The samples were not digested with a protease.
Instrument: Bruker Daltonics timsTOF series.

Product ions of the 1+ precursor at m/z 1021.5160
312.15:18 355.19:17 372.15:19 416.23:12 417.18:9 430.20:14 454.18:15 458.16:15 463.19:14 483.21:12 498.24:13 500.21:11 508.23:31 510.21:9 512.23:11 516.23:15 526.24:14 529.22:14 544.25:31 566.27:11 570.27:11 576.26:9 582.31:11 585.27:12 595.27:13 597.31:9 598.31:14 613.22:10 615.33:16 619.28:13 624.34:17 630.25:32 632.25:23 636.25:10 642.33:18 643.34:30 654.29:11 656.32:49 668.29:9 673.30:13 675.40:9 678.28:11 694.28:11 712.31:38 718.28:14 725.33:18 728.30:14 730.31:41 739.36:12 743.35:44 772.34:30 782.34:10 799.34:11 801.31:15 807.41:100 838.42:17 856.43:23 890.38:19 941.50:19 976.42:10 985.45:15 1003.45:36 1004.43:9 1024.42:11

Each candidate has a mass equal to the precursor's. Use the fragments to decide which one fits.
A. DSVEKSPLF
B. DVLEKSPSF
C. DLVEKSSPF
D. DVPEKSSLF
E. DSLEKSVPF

Select D (DVPEKSSLF).

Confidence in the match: 99%
Annotated peaks:
m/z 807.41: y7
m/z 656.32: b6
m/z 743.35: b7
m/z 856.43: b8
m/z 725.33: b7-H2O
m/z 312.15: b3
m/z 642.33: int PEKSSL
m/z 838.42: b8-H2O